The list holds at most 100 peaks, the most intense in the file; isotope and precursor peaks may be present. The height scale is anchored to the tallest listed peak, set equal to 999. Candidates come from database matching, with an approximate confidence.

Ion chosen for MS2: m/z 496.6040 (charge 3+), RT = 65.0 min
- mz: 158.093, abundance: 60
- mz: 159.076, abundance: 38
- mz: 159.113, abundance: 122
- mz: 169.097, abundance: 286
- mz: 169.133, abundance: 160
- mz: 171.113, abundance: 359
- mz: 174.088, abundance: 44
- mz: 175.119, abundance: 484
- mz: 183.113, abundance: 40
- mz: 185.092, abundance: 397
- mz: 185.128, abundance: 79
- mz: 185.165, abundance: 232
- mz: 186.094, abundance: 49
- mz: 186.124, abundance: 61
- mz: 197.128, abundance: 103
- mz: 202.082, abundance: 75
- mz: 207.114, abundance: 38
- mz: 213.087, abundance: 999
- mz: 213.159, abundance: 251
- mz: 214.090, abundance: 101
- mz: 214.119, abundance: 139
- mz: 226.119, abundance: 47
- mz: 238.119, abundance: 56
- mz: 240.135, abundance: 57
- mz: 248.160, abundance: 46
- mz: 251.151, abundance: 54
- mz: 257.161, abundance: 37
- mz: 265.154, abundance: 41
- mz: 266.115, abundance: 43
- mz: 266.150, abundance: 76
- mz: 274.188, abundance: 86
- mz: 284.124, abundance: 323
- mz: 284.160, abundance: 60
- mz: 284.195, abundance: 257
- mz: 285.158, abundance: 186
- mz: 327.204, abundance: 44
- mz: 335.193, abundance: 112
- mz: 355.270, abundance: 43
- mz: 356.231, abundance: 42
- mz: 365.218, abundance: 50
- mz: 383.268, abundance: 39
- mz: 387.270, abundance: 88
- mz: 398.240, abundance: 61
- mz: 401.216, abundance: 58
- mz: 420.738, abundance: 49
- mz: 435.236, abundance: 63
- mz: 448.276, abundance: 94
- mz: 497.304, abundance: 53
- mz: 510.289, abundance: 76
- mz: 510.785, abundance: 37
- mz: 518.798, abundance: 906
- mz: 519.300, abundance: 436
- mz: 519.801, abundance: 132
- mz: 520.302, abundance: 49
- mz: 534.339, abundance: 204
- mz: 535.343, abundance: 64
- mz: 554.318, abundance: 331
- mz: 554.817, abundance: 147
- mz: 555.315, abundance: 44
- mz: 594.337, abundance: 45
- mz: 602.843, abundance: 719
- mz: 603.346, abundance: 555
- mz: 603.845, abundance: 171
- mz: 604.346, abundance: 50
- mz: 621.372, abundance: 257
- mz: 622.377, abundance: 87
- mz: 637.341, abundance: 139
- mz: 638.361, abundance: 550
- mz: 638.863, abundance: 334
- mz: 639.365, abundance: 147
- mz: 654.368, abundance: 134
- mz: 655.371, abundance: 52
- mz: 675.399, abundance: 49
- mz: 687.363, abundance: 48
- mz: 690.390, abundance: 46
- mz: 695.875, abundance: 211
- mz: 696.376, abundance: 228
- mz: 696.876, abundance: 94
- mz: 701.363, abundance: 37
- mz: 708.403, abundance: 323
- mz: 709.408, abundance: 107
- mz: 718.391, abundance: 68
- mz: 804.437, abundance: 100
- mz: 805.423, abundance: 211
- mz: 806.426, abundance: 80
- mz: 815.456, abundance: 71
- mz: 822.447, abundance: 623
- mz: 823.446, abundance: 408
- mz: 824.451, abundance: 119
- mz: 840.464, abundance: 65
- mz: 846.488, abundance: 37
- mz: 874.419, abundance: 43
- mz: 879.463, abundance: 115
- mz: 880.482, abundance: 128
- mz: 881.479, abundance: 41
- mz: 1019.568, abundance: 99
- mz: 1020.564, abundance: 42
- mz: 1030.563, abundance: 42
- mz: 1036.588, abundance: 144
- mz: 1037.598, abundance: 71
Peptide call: PDAPAPVSVPRPER
Est. probability: 99%
Other contenders: none found
Mods: none | Calculated monoisotopic mass: 1486.7892 Da | Precursor mass error: +0.6 ppm | Bonds covered: 9 of 13 | Neutral mass: 1486.790 Da | Cleavage: one end was not made by the enzyme
Interpreted peaks:
| m/z | ion |
|---|---|
| 158.09 | y_1-17 |
| 169.10 | int AP |
| 169.13 | int PV-28 |
| 175.12 | y_1 |
| 185.09 | a_2 |
| 186.09 | a_2 isotope |
| 197.13 | int PV |
| 213.09 | b_2 |
| 214.09 | b_2 isotope |
| 240.14 | int APA |
| 266.12 | b_3-18 |
| 266.15 | int PAP |
| 284.12 | b_3 |
| 284.16 | int PVS |
| 365.22 | int PAPV |
| 401.22 | y_3 |
| 420.74 | y_7^2 |
| 510.29 | y_9-17^2 |
| 518.80 | y_9^2 |
| 519.30 | y_9^2 isotope |
| 519.80 | y_9^2 2nd isotope |
| 520.30 | y_9^2 3rd isotope |
| 554.32 | y_10^2 |
| 554.82 | y_10^2 isotope |
| 555.32 | y_10^2 2nd isotope |
| 602.84 | y_11^2 |
| 603.35 | y_11^2 isotope |
| 603.85 | y_11^2 2nd isotope |
| 604.35 | y_11^2 3rd isotope |
| 637.34 | y_5-17 |
| 638.36 | y_12^2 |
| 638.86 | y_12^2 isotope |
| 639.37 | y_12^2 2nd isotope |
| 654.37 | y_5 |
| 655.37 | y_5 isotope |
| 687.36 | y_13-17^2 |
| 695.88 | y_13^2 |
| 696.38 | y_13^2 isotope |
| 696.88 | y_13^2 2nd isotope |
| 840.46 | y_7 |
| 1019.57 | y_9-17 |
| 1020.56 | y_9-17 isotope |
| 1036.59 | y_9 |
| 1037.60 | y_9 isotope |

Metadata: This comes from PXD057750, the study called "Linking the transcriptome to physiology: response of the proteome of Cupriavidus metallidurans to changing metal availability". This one is from Cupriavidus metallidurans CH34. Sample conditions: medium: Tris-buffered mineral salt medium with sodium gluconate. Protein cleavage by trypsin. Note that the data were acquired on Orbitrap Exploris 480 with HCD fragmentation.